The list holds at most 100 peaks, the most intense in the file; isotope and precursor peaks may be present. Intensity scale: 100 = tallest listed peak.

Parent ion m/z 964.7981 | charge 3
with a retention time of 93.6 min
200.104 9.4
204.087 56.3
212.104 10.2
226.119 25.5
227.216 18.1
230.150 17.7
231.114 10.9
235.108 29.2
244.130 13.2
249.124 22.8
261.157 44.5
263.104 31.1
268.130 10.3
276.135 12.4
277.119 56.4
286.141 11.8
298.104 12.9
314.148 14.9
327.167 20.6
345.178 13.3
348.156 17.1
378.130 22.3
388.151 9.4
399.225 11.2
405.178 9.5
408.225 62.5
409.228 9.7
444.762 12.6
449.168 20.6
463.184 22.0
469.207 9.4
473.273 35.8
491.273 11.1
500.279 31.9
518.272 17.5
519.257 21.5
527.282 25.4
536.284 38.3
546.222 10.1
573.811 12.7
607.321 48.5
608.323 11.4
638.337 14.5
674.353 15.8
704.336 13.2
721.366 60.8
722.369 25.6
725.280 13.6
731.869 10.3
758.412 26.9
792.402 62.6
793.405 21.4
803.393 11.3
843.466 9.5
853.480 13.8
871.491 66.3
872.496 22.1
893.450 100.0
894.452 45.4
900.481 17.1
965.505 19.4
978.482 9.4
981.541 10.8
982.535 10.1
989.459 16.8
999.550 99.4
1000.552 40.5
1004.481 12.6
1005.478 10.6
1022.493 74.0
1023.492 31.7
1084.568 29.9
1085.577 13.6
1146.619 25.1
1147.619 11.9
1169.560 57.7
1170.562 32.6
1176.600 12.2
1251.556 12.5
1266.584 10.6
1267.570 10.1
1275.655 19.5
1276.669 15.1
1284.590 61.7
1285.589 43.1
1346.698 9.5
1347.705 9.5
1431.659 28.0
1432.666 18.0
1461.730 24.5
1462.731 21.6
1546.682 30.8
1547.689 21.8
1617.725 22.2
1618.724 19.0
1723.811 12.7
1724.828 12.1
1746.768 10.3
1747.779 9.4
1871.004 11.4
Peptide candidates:
1) VGSTKPSTLQFEADFDFETANAQFNK: 99%
Mods: none
Chemical formula: C129H190N32O44
Calculated mass: 2891.3614 Da
Bond coverage: 20 of 25
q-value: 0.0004
Source protein: Zgc:55673 protein (lsm14b, A8E580)
Residues: 236-261
Taxon: Danio rerio
Precursor neutral mass: 2891.372 Da
Cleavage: one end was not made by the enzyme
Order not shown by the fragments: V1-S3, P6-T8, N25-K26
Ion assignments: y2 at 261.157; y3 at 408.225; y4 at 536.284; y5 at 607.321; y6 at 721.366; y7 at 792.402; y8 at 893.450; y9 at 1022.493; y10 at 1169.560; y11 at 1284.590; y12 at 1431.659; y13 at 1546.682; y14 at 1617.725; y15 at 1746.768; b3 at 244.130; b4 at 345.178; b5 at 473.273; b8 at 758.412; b9 at 871.491; b10 at 999.550; b10(2+) at 500.279; b11 at 1146.619; b11(2+) at 573.811; b12 at 1275.655; b12(2+) at 638.337; b13 at 1346.698; b14 at 1461.730; b16 at 1723.811; y4-18 at 518.272; y4-17 at 519.257; y6-17 at 704.336; y9-18 at 1004.481; y11-18 at 1266.584; y11-17 at 1267.570; b3-18 at 226.119; b4-18 at 327.167; b9-18 at 853.480; b10-18 at 981.541; b10-18(2+) at 491.273; internal AQ at 200.104; internal TK at 230.150; internal DF-28 at 235.108; internal FE-28 at 249.124; internal DF at 263.104; internal PST-18 at 268.130; internal QF at 276.135; internal FE at 277.119; internal PST at 286.141; internal NAQ at 314.148; internal FEA at 348.156; internal DFD at 378.130; internal PSTL at 399.225; internal QFE at 405.178; internal ADFD at 449.168; internal FEAD at 463.184; internal PSTLQ at 527.282; internal PSTLQF at 674.353; y3+i at 409.228; y5+i at 608.323; y6+i at 722.369; y7+i at 793.405; b9+i at 872.496; y8+i at 894.452; b10+i at 1000.552; y9-18+i at 1005.478; y9+i at 1023.492; b11+i at 1147.619; y10+i at 1170.562; b12+i at 1276.669; y11+i at 1285.589; b13+i at 1347.705; y12+i at 1432.666; b14+i at 1462.731; y13+i at 1547.689; y14+i at 1618.724; b16+i at 1724.828; y15+i at 1747.779

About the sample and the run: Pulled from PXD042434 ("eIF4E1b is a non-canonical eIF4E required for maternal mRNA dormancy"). The sample is from Danio rerio. Enzymatic digestion was performed using trypsin. For these spectra the fragmentation method was HCD.